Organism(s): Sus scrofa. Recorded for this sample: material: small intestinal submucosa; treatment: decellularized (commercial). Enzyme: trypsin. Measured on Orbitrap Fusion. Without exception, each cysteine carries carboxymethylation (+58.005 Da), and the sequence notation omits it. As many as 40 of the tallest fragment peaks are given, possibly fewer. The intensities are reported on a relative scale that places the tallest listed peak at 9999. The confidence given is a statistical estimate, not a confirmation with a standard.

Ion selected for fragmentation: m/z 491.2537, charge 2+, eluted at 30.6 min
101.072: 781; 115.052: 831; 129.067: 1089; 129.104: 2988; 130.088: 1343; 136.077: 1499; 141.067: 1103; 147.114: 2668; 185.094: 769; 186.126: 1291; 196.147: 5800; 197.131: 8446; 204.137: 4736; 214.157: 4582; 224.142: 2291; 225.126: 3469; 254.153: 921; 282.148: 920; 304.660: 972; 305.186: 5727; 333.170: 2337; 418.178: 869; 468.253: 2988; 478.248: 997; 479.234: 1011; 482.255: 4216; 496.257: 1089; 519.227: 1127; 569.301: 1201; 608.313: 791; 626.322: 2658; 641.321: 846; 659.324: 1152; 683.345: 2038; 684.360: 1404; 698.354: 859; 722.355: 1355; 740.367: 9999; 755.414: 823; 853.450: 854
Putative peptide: QLGGGTYTGK
ID confidence: 0.99
Elemental formula: C42H68N12O15; Monoisotopic mass: 980.4927 Da; Matched intensity: 71%; Bonds covered: 9 of 9; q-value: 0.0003; Neutral mass: 980.493 Da; Order not fixed by the main ion series: none
Fragment assignments:
101.072: 781 <a(1)>; 115.052: 831 <int(GG)>; 129.067: 1089 <?>; 129.104: 2988 <y(1)-18>; 130.088: 1343 <y(1)-17>; 136.077: 1499 <Y immonium>; 141.067: 1103 <?>; 147.114: 2668 <y(1)>; 185.094: 769 <?>; 186.126: 1291 <y(2)-18>; 196.147: 5800 <?>; 197.131: 8446 <?>; 204.137: 4736 <y(2)>; 214.157: 4582 <a(2)>; 224.142: 2291 <b(2)-18>; 225.126: 3469 <b(2)-17>; 254.153: 921 <?>; 282.148: 920 <b(3)-17>; 304.660: 972 <y(6)-18(2+)>; 305.186: 5727 <y(3)>; 333.170: 2337 <y(7)-18(2+)>; 418.178: 869 <?>; 468.253: 2988 <y(4)>; 478.248: 997 <?>; 479.234: 1011 <?>; 482.255: 4216 <parent-18(2+)>; 496.257: 1089 <b(6)-18>; 519.227: 1127 <?>; 569.301: 1201 <y(5)>; 608.313: 791 <y(6)-18>; 626.322: 2658 <y(6)>; 641.321: 846 <?>; 659.324: 1152 <b(7)-18>; 683.345: 2038 <y(7)>; 684.360: 1404 <?>; 698.354: 859 <?>; 722.355: 1355 <y(8)-18>; 740.367: 9999 <y(8)>; 755.414: 823 <?>; 853.450: 854 <y(9)>